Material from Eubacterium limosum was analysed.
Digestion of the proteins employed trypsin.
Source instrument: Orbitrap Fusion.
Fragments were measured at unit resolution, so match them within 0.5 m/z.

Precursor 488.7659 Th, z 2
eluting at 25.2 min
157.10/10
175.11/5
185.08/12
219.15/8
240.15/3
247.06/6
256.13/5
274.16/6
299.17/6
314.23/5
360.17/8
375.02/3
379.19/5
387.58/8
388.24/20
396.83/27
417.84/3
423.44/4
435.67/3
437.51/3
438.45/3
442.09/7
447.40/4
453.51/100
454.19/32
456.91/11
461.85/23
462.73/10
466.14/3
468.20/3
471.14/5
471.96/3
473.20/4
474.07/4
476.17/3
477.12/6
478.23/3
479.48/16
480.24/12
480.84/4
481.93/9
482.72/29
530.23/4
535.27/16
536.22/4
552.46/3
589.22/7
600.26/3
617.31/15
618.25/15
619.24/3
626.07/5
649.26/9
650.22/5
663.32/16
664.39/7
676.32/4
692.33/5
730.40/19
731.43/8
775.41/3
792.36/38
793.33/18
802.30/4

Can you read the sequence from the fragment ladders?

The precursor is at m/z 488.7659, its charge is 2+, and its neutral mass is 975.517 Da.

y ions in order from the C-terminus, measured from water plus a proton (19.018):
y1 175.11: +156.09 = R
y2 274.16: +99.05 = V
y3 388.24: +114.08 = N
y4 535.27: +147.03 = F
y5 663.32: +128.05 = K/Q
y6 792.36: +129.04 = E
Difference between MH+ and the last y ion: 184.16 = perhaps A + L/I, or P + S (order unknown)

b-ion series, N-terminus onward, starting at 1.007 (a proton):
b2 185.08: +184.07 = perhaps A + L/I, or P + S (order unknown)
b3 314.23: +129.15 = E
b5 589.22: +274.99 = perhaps C(+57.02) + D, or F + K/Q, or K/Q + M(+15.99) (order unknown)
b7 802.30: +213.08 = perhaps G + R, or N + V (order unknown)
From the end of the b ladder to the whole peptide (MH+, less water): 156.21 = R

The steps fix {184.07}E(K/Q)FNVR, where a mass stands for residues that they leave open.

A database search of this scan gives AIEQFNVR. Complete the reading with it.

AI accounts for the 184.07 gap (calc. 184.121).
Calculated mass 975.514 Da; observed 975.517 Da.

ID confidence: 0.99
Fragment ions:
y(7)^2+: 453.51
y(6): 792.36
y(6)^2+: 396.83
y(3): 388.24
y(6) isotope: 793.33
y(4): 535.27
y(5): 663.32
b(2): 185.08
a(2) or y(1)-18: 157.10
y(5) isotope: 664.39
b(5): 589.22
y(2): 274.16
b(3): 314.23
y(1): 175.11
y(2)-18: 256.13
b(7): 802.30
y(4) isotope: 536.22
y(6)-17: 775.41